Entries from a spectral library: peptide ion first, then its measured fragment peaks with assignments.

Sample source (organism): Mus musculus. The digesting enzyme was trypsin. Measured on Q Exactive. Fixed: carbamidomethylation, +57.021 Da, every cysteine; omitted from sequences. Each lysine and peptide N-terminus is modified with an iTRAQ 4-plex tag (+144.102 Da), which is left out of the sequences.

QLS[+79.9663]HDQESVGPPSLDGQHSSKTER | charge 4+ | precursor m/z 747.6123
101.071 | 14 <immonium Q>;
102.055 | 12 <immonium E>;
105.055 | 15;
109.029 | 37;
110.072 | 28 <immonium H>;
111.044 | 24;
126.055 | 11;
127.039 | 43;
127.087 | 43;
129.055 | 12;
129.102 | 7;
141.055 | 100;
143.070 | 6;
145.049 | 20;
145.108 | 15 <intact tag>;
155.082 | 27;
159.065 | 16;
169.097 | 12;
173.045 | 20;
175.119 | 41 <y1>;
179.092 | 19;
185.092 | 14;
192.069 | 13;
197.102 | 55;
275.113 | 11;
282.672 | 16;
285.097 | 6;
291.214 | 20;
298.176 | 11 <internal-PSL>;
341.144 | 75;
354.183 | 24 <b5-H3PO4 2+>;
362.696 | 20;
370.256 | 10;
403.278 | 6;
404.214 | 13;
418.213 | 48 <b6-H3PO4 2+>;
427.255 | 12;
456.257 | 23;
467.202 | 14 <b6 2+>;
468.736 | 10;
482.735 | 25 <b7-H3PO4 2+>;
494.769 | 6 <y7 2+>;
510.257 | 11 <internal-PPSLD>;
512.343 | 11;
517.245 | 64;
526.252 | 25 <b8-H3PO4 2+>;
531.723 | 14 <b7 2+>;
540.338 | 31;
566.233 | 12 <b8-H2O 2+>;
587.309 | 51 <y9 2+>;
592.332 | 15 <b4-H3PO4>;
698.364 | 14;
707.359 | 28 <b5-H3PO4>;
744.879 | 19 <y12 2+>;
765.951 | 11;
766.454 | 14;
793.408 | 48 <y13 2+>;
841.933 | 32 <y14 2+>;
851.474 | 21 <y6>;
870.444 | 34 <y15 2+>;
988.527 | 18 <y7>;
1173.606 | 18 <y9>;
1288.635 | 12 <y10>;
1585.795 | 14 <y13>
Match confidence: 0.99

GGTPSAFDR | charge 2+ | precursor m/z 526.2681
100.080 | 2;
101.088 | 7;
102.055 | 3;
110.072 | 8;
112.087 | 17 <immonium R-NH3>;
113.071 | 3;
120.081 | 23 <immonium F>;
130.098 | 4;
145.109 | 12 <intact tag>;
145.114 | 3;
157.108 | 2 <y1-H2O>;
158.092 | 16 <y1-NH3>;
167.081 | 9 <internal-PS-H2O>;
174.134 | 11 <a1>;
175.119 | 100 <y1>;
185.092 | 3 <internal-PS>;
202.130 | 9 <b1>;
214.131 | 3;
228.181 | 3;
231.157 | 4 <a2>;
238.119 | 8 <internal-GTP-H2O>;
255.109 | 3;
256.130 | 7 <internal-GTP>;
259.152 | 3 <b2>;
263.103 | 3 <internal-FD>;
273.119 | 8 <y2-NH3>;
287.184 | 2;
291.215 | 6;
301.200 | 7;
309.204 | 2;
310.207 | 4;
314.195 | 3;
316.174 | 14;
331.257 | 4;
332.206 | 17 <a3>;
342.189 | 18 <b3-H2O>;
360.200 | 17 <b3>;
375.202 | 6;
395.780 | 4;
409.775 | 9;
420.188 | 6 <y3-NH3>;
453.208 | 2;
459.809 | 6;
473.810 | 3;
474.310 | 3;
482.811 | 8;
517.264 | 3 <precursor-H2O 2+>;
517.323 | 3;
518.227 | 4 <internal-PSAFD>;
544.285 | 4 <b5>;
569.343 | 7;
574.267 | 3;
595.284 | 3 <y5>;
597.313 | 3 <b6-H2O>;
615.322 | 5 <b6>;
675.311 | 7 <y6-NH3>;
692.337 | 30 <y6>;
703.312 | 2;
802.500 | 2;
850.402 | 7 <y8>;
863.401 | 7;
889.412 | 6;
907.427 | 40;
907.551 | 9
Match confidence: 0.99

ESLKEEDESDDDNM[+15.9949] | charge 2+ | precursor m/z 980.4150
129.052 | 5;
129.665 | 4;
133.061 | 4;
145.108 | 5 <intact tag>;
145.114 | 14;
149.027 | 4;
157.061 | 5;
166.053 | 32 <y1>;
171.077 | 5;
182.045 | 19;
227.279 | 5;
231.062 | 8 <internal-DD>;
239.162 | 20;
246.043 | 7;
246.155 | 6 <a1>;
263.070 | 8 <y2-NH3>;
274.154 | 17 <b1>;
280.096 | 17 <y2>;
346.088 | 5 <internal-DDD>;
361.184 | 14 <b2>;
416.066 | 4;
424.258 | 6;
438.257 | 19;
446.273 | 8 <a3>;
474.267 | 5 <b3>;
488.782 | 7;
502.776 | 25;
511.297 | 4;
551.285 | 6 <b7-H2O 2+>;
551.788 | 7 <b7-H2O 2+ isotope>;
559.791 | 6;
560.294 | 100 <b7 2+>;
602.363 | 8 <internal-SLKE>;
624.816 | 34 <b8 2+>;
646.314 | 7 <internal-KEED>;
668.333 | 6 <b9 2+>;
716.840 | 7 <b10-H2O 2+>;
718.469 | 5 <a4>;
725.841 | 32 <b10 2+>;
746.465 | 23 <b4>;
774.354 | 7 <b11-H2O 2+>;
783.357 | 30 <b11 2+>;
840.869 | 26 <b12 2+>;
846.428 | 14;
875.509 | 21 <b5>;
888.885 | 7 <b13-H2O 2+>;
889.378 | 15 <b13-NH3 2+>;
897.892 | 6 <b13 2+>;
975.468 | 14;
1004.548 | 18 <b6>;
1119.583 | 33 <b7>;
1536.637 | 6
Match confidence: 0.99

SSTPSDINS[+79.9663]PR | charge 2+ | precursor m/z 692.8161
101.088 | 5;
110.072 | 8;
112.087 | 11 <immonium R-NH3>;
145.109 | 26 <intact tag>;
145.114 | 12;
158.093 | 10 <y1-NH3>;
167.082 | 10 <internal-PS-H2O>;
175.119 | 54 <y1>;
183.077 | 9;
185.092 | 7 <internal-PS>;
204.145 | 16 <a1>;
228.183 | 6;
232.142 | 15 <b1>;
254.161 | 6 <y2-H2O>;
255.145 | 13 <y2-NH3>;
264.134 | 7;
272.172 | 100 <y2>;
288.179 | 7;
291.215 | 24;
300.119 | 8 <internal-PSD>;
304.162 | 13;
316.174 | 12;
319.174 | 10 <b2>;
324.167 | 10;
341.193 | 7 <y3-H3PO4>;
373.220 | 6;
376.195 | 10;
384.203 | 8;
386.228 | 16;
388.267 | 20;
392.226 | 14 <a3>;
402.212 | 22 <b3-H2O>;
402.248 | 6;
420.221 | 19 <b3>;
454.219 | 8;
455.236 | 9 <y4-H3PO4>;
472.227 | 8;
490.310 | 10;
500.247 | 6;
517.273 | 18 <b4>;
525.293 | 7;
568.320 | 40 <y5-H3PO4>;
577.344 | 10;
634.332 | 10;
634.828 | 11;
643.827 | 24 <precursor-H3PO4 2+>;
652.832 | 10;
659.686 | 6;
660.021 | 8;
660.355 | 9;
674.396 | 29;
719.333 | 24 <b6>;
771.449 | 21;
809.951 | 7;
814.442 | 18;
867.432 | 50 <y8-H3PO4>;
885.434 | 10;
917.482 | 6;
952.484 | 12;
968.478 | 7 <y9-H3PO4>;
1055.513 | 18 <y10-H3PO4>;
1124.537 | 8;
1142.544 | 41;
1160.553 | 7
Match confidence: 0.99